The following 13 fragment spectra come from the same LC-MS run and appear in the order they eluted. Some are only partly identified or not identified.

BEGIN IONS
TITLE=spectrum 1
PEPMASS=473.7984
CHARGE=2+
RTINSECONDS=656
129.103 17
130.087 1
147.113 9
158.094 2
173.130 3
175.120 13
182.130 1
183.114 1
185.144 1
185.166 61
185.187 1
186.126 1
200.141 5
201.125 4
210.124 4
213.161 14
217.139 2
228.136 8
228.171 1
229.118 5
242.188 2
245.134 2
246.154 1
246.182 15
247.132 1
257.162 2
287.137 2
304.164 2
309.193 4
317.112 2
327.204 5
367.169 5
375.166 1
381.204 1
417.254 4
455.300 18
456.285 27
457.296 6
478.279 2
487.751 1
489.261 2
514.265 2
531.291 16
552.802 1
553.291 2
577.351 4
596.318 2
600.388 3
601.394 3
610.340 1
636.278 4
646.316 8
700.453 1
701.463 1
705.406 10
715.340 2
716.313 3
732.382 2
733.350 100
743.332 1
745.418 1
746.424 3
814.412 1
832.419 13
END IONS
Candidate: LKQVGFVR (good, 90%)
Modified residues: none
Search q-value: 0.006
Labelled peaks:
m/z 158.094: y1-NH3
m/z 175.120: y1
m/z 242.188: b2
m/z 257.162: y2-NH3
m/z 417.254: y7++
m/z 478.279: y4
m/z 577.351: y5
m/z 705.406: y6
Probable co-eluting peptide: LVSDNLER/2 at m/z 473.26, with b2 213.161, y2 304.164, y4 531.291, y5 646.316, y6 733.350, y7 832.419

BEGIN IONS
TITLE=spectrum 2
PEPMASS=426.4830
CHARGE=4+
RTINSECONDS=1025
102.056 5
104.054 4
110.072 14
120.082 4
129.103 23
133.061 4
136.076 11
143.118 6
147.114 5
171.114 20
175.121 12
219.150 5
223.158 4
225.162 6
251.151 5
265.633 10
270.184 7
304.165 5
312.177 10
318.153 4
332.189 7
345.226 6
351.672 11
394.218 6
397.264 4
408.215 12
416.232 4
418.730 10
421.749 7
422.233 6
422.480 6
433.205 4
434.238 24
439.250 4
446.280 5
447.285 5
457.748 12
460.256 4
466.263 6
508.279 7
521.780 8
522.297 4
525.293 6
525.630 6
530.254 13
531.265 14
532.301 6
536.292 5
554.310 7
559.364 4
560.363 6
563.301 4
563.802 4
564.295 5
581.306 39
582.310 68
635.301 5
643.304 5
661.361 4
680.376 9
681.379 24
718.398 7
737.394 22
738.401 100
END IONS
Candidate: (ac)-SLREDALKLHADHR (tentative, 60%) or MRREEIVQTYHLK (speculative, 10%) or another sequence or form (speculative, 30%)
Another sequence also explains some of the peaks.
Labelled peaks (first sequence):
m/z 102.056: a1
m/z 110.072: immonium H
m/z 175.121: y1
m/z 312.177: y2
m/z 318.153: y5++
m/z 394.218: y13++++
m/z 522.297: y9-NH3++
m/z 525.293: y13+++
m/z 525.630: y13+++ iso1
m/z 635.301: y5
m/z 643.304: b5
Probable co-eluting peptide: IGVFTSAR/2 at m/z 425.74, with b2 171.114, y4 434.238, y5 581.306, y6 680.376, y7 737.394

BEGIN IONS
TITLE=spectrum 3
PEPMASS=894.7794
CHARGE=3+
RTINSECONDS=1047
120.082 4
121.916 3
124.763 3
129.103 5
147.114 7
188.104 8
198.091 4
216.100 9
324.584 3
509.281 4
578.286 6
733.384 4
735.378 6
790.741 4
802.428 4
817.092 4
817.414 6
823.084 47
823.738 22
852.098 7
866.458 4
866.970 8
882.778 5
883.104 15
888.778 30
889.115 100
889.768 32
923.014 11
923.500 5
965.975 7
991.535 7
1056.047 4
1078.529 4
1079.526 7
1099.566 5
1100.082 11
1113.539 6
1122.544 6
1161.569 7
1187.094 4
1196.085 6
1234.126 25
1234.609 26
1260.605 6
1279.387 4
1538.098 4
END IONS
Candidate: QSPGDSEHLQVSQTSRPIPESFQK (good, 90%)
Modified residues: none
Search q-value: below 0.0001
Labelled peaks:
m/z 120.082: immonium F
m/z 129.103: y1-H2O
m/z 147.114: y1
m/z 188.104: a2
m/z 198.091: b2-H2O
m/z 216.100: b2
m/z 509.281: y4
m/z 735.378: y6
m/z 802.428: y14++
m/z 823.084: y22+++
m/z 852.098: y23+++
m/z 866.458: y15++
m/z 888.778: parent-H2O+++
m/z 889.115: parent-NH3+++
m/z 923.014: y16++
m/z 965.975: b18-NH3++
m/z 991.535: y17++
m/z 1056.047: y18++
m/z 1078.529: b20-H2O++
m/z 1099.566: y19++
m/z 1122.544: b21-NH3++
m/z 1196.085: b22-NH3++
m/z 1234.126: y22++

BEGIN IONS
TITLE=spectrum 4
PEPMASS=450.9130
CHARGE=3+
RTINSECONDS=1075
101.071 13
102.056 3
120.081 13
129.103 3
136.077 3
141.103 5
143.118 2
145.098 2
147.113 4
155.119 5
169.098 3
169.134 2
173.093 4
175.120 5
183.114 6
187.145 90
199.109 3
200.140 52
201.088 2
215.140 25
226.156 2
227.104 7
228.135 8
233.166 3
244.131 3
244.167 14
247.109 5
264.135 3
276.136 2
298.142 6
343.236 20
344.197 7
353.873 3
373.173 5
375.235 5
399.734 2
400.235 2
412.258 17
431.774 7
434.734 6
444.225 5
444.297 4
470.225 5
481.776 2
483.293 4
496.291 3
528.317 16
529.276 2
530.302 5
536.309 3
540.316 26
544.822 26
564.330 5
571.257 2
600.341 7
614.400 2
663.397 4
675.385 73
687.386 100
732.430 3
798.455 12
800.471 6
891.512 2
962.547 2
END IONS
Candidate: QYPAEVVNFRK (good, 90%)
Modified residues: none
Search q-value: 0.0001
Labelled peaks:
m/z 101.071: a1
m/z 102.056: immonium E
m/z 120.081: immonium F
m/z 129.103: y1-H2O
m/z 136.077: immonium Y
m/z 147.113: y1
m/z 264.135: a2
m/z 353.873: y9+++
m/z 481.776: y8++
m/z 530.302: y9++
m/z 564.330: y4
m/z 571.257: b5-H2O
m/z 663.397: y5
m/z 891.512: y7
m/z 962.547: y8

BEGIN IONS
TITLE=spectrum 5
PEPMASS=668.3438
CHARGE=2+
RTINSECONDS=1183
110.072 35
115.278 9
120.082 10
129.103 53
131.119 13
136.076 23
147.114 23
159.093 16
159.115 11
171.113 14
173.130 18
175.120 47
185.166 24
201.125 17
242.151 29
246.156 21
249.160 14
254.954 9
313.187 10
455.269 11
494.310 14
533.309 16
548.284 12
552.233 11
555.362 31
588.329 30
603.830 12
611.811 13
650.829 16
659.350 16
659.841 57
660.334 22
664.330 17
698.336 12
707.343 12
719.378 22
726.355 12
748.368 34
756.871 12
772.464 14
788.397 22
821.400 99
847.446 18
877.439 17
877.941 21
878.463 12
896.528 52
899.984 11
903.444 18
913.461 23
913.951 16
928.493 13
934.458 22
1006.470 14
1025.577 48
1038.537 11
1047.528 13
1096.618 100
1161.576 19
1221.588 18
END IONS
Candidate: LYRDAEWLNR (firm, 99%)
Modified residues: none
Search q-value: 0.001
Labelled peaks:
m/z 136.076: immonium Y
m/z 159.093: immonium W
m/z 175.120: y1
m/z 249.160: a2
m/z 548.284: b4
m/z 588.329: y4
m/z 611.811: y9++
m/z 659.350: parent-H2O++
m/z 659.841: parent-NH3++
m/z 748.368: b6
m/z 788.397: y6
m/z 903.444: y7
m/z 934.458: b7
m/z 1047.528: b8
m/z 1161.576: b9

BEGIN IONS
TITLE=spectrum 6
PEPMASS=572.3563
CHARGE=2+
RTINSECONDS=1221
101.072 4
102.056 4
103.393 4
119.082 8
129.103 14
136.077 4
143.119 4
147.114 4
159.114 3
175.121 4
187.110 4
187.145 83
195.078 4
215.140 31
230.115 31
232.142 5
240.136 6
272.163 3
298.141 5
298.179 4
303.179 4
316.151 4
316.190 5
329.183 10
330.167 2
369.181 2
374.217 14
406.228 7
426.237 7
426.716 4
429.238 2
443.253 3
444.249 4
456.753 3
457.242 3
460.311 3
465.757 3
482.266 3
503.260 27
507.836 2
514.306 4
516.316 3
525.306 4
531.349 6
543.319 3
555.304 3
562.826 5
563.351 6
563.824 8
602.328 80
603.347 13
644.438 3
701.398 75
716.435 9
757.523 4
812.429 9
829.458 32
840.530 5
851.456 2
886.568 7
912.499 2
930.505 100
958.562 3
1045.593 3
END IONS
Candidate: EKELIATVLK (good, 90%)
Modified residues: none
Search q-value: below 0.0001
Labelled peaks:
m/z 102.056: a1
m/z 129.103: y1-H2O
m/z 147.114: y1
m/z 240.136: b2-H2O
m/z 298.179: b5-H2O++
m/z 369.181: b3-H2O
m/z 460.311: y4
m/z 482.266: b4-H2O
m/z 507.836: y9++
m/z 531.349: y5
m/z 563.351: parent-H2O++
m/z 644.438: y6
m/z 757.523: y7
m/z 886.568: y8
Probable co-eluting peptide: TITQVVEAAGR/2 at m/z 572.82, with y1 175.121, b2 215.140, y2 232.142, y3 303.179, b3 316.190, y4 374.217, b4 444.249, y5 503.260, b5 543.319, y6 602.328, y7 701.398, y8 829.458, y9 930.505

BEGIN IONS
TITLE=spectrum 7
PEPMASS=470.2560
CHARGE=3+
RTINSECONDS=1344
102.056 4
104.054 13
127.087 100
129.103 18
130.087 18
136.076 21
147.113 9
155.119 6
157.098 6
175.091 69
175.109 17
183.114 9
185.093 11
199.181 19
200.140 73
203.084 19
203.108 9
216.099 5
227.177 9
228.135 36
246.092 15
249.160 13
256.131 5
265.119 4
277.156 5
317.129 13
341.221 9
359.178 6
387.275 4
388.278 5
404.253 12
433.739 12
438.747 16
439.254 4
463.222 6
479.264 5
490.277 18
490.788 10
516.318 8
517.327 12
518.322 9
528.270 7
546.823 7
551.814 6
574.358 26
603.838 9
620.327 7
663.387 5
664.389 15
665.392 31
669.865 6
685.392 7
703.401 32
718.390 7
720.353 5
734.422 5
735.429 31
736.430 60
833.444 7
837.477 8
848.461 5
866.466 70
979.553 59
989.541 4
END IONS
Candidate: AMNILYEGIKEK (firm, 99%)
Modified residues: none
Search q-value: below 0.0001
Labelled peaks:
m/z 102.056: immonium E
m/z 104.054: immonium M
m/z 129.103: y1-H2O
m/z 130.087: y1-NH3
m/z 136.076: immonium Y
m/z 147.113: y1
m/z 175.091: a2
m/z 203.084: b2
m/z 317.129: b3
m/z 341.221: internal-NIL
m/z 359.178: internal-MNI
m/z 404.253: y3
m/z 433.739: y7++
m/z 463.222: internal-LYEG
m/z 490.277: y8++
m/z 517.327: y4
m/z 546.823: y9++
m/z 574.358: y5
m/z 603.838: y10++
m/z 685.392: y6-H2O
m/z 703.401: y6
m/z 848.461: y7-H2O
m/z 866.466: y7
m/z 979.553: y8
Probable co-eluting peptide: TTAFELVR/2 at m/z 468.76, with y3 387.275, y4 516.318, y5 663.387, y6 734.422

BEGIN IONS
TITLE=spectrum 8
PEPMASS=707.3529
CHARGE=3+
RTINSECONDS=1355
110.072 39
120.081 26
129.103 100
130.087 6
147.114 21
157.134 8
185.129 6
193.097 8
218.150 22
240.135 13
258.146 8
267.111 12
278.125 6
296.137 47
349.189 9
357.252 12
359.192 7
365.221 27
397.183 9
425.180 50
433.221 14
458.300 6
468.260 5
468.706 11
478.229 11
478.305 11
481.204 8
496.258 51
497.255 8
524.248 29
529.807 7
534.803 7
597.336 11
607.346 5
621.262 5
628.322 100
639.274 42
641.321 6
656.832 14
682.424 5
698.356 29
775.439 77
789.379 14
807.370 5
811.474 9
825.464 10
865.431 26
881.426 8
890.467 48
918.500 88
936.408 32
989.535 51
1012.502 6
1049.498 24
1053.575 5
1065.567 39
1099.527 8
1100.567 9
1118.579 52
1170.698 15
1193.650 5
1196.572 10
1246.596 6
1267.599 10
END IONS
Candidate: EKTPSPYAFSFPEAHQAGR (good, 90%)
Modified residues: none
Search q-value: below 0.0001
Labelled peaks:
m/z 110.072: immonium H
m/z 120.081: immonium F
m/z 240.135: b2-H2O
m/z 258.146: b2
m/z 359.192: b3
m/z 433.221: y8++
m/z 789.379: y14++
m/z 865.431: y8
m/z 881.426: y16++
m/z 1012.502: y9
m/z 1099.527: y10
m/z 1246.596: y11
Probable co-eluting peptide: TGHEVDPAEIFAK/2 at m/z 707.36, with y1 147.114, y2 218.150, b3 296.137, y3 365.221, b4 425.180, y4 478.305, b5 524.248, y5 607.346, b6 639.274, y7 775.439, b8 807.370, y8 890.467, b9 936.408, y9 989.535, b10 1049.498, y10 1118.579, b12 1267.599

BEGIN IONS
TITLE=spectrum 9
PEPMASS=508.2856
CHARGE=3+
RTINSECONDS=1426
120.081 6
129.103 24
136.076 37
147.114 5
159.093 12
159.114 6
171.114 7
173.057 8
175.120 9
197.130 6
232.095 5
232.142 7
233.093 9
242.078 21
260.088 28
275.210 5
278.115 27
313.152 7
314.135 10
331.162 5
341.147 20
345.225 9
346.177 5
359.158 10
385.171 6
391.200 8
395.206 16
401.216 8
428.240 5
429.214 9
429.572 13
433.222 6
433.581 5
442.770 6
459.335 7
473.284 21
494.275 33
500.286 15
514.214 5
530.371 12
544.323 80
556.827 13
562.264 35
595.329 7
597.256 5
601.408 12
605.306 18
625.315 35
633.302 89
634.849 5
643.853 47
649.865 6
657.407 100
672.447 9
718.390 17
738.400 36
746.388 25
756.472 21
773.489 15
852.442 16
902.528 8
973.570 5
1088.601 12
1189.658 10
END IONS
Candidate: (pyro)-QIWLDKAGVKPER (good, 90%)
Modified residues: cyclisation to pyroglutamate on the N-terminus
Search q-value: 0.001
Labelled peaks:
m/z 159.093: immonium W
m/z 175.120: y1
m/z 197.130: a2
m/z 401.216: y3
m/z 433.581: y11+++
m/z 442.770: y8++
m/z 500.286: y9++
m/z 556.827: y10++
m/z 649.865: y11++
Probable co-eluting peptide: RFEEALPTDAETAAAALKK/4 at m/z 508.78, with y1 147.114, y2 275.210, b3 433.222, y5 530.371, b4 562.264, y6 601.408, b5 633.302, y7 672.447, b6 746.388, y8 773.489, y9 902.528, y10 973.570, y11 1088.601

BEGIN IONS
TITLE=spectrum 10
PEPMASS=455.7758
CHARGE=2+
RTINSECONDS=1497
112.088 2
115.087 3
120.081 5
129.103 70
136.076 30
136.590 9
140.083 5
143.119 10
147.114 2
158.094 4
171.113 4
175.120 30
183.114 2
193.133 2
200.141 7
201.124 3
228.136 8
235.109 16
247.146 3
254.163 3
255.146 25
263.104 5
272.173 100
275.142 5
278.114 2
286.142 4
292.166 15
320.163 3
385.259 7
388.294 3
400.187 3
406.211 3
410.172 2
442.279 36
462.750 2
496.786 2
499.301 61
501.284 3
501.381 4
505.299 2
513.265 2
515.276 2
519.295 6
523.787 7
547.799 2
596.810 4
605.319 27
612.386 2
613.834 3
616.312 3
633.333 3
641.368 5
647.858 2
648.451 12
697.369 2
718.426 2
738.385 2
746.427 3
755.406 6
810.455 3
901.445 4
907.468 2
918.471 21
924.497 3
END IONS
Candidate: DFFILKK (good, 90%)
Modified residues: none
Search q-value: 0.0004
Labelled peaks:
m/z 120.081: immonium F
m/z 129.103: y1-H2O
m/z 147.114: y1
m/z 235.109: a2
m/z 263.104: b2
m/z 388.294: y3
m/z 410.172: b3
m/z 501.381: y4
m/z 648.451: y5
m/z 746.427: b6-H2O
Probable co-eluting peptide: YKYNKLNLGDIGGIPR/4 at m/z 456.01, with y1 175.120, y2 272.173, b2 292.166, y3 385.259, y4 442.279, y5 499.301, y6 612.386, b5 697.369, b6 810.455, b7 924.497

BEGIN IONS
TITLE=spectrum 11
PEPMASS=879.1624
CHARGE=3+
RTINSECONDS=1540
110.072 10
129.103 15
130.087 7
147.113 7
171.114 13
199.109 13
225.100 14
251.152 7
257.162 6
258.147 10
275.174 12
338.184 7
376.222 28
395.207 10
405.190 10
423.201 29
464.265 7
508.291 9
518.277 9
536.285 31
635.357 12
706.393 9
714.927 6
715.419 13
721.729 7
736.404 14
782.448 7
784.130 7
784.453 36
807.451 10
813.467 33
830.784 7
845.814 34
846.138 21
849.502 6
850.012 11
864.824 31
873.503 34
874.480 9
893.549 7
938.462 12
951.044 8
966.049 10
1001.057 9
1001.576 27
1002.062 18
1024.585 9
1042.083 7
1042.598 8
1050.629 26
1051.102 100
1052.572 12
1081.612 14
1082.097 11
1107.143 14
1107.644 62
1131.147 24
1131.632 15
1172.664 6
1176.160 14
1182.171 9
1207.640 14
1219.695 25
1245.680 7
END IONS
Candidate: TPSHIVAIRPLKDGVISDFNVTQK (good, 90%)
Modified residues: none
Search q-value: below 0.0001
Labelled peaks:
m/z 110.072: immonium H
m/z 129.103: y1-H2O
m/z 130.087: y1-NH3
m/z 147.113: y1
m/z 171.114: a2
m/z 199.109: b2
m/z 257.162: y2-H2O
m/z 258.147: a3
m/z 275.174: y2
m/z 338.184: internal-SHI
m/z 376.222: y3
m/z 395.207: a4
m/z 405.190: b4-H2O
m/z 423.201: b4
m/z 508.291: a5
m/z 518.277: b5-H2O
m/z 536.285: b5
m/z 635.357: b6
m/z 706.393: b7
m/z 714.927: b13++
m/z 736.404: y6
m/z 784.453: b15-NH3++
m/z 938.462: y8
m/z 1001.057: y18++
m/z 1042.083: y19-NH3++
m/z 1107.143: y20++
m/z 1207.640: y11

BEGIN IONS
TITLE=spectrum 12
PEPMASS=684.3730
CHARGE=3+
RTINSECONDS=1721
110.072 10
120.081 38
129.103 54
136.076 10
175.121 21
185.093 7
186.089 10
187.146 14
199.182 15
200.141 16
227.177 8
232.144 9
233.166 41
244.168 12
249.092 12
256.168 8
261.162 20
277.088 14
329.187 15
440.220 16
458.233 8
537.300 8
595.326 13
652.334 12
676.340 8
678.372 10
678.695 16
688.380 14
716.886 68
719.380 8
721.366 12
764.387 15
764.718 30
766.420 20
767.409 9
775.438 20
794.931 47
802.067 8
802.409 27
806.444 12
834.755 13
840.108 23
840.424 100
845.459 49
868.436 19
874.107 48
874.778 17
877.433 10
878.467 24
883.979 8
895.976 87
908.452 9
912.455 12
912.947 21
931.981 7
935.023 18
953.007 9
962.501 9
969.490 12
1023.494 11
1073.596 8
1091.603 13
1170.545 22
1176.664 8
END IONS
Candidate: FLTTGVGSVPFARTEEALR (good, 90%)
Modified residues: none
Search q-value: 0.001
Labelled peaks:
m/z 120.081: immonium F
m/z 175.121: y1
m/z 233.166: a2
m/z 261.162: b2
m/z 595.326: y10++
m/z 678.372: parent-H2O+++
m/z 678.695: parent-NH3+++
m/z 688.380: y12++
m/z 716.886: y13++
m/z 766.420: y14++
m/z 794.931: y15++
m/z 845.459: y16++
m/z 895.976: y17++

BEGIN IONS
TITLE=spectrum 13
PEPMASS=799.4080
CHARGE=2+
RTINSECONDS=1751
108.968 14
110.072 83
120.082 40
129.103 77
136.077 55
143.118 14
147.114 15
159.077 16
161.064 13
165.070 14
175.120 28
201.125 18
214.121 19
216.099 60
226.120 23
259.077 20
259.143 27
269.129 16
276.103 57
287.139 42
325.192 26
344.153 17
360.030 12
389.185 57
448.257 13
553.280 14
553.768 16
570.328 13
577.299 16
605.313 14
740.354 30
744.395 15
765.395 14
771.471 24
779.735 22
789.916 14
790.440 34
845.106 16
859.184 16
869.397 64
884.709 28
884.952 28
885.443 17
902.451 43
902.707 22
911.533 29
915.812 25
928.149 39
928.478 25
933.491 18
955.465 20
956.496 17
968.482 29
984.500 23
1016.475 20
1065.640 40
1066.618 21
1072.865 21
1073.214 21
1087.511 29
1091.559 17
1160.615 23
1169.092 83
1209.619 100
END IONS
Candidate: M(ox)QLPQEDVALFYK (good, 90%)
Modified residues: oxidation on M1
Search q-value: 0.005
Labelled peaks:
m/z 120.082: immonium F
m/z 129.103: y1-H2O
m/z 136.077: immonium Y
m/z 147.114: y1
m/z 259.077: b2-NH3
m/z 276.103: b2
m/z 389.185: b3
m/z 570.328: y4
m/z 605.313: y10++
m/z 984.500: y8
m/z 1209.619: y10

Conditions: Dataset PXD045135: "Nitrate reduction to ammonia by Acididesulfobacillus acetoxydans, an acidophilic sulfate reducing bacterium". Sample origin: Acididesulfobacillus acetoxydans. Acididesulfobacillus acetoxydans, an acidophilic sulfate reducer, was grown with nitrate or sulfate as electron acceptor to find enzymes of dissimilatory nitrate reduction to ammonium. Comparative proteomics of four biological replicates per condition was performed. Sample conditions: strain: DSM 29876; material: cells; medium: anoxic basal medium with glycerol and yeast extract; time: mid-exponential phase; treatment: nitrate as electron acceptor (20 mM nitrate). Digestion protease: trypsin. Fragmentation: HCD; instrument: Orbitrap Exploris 480.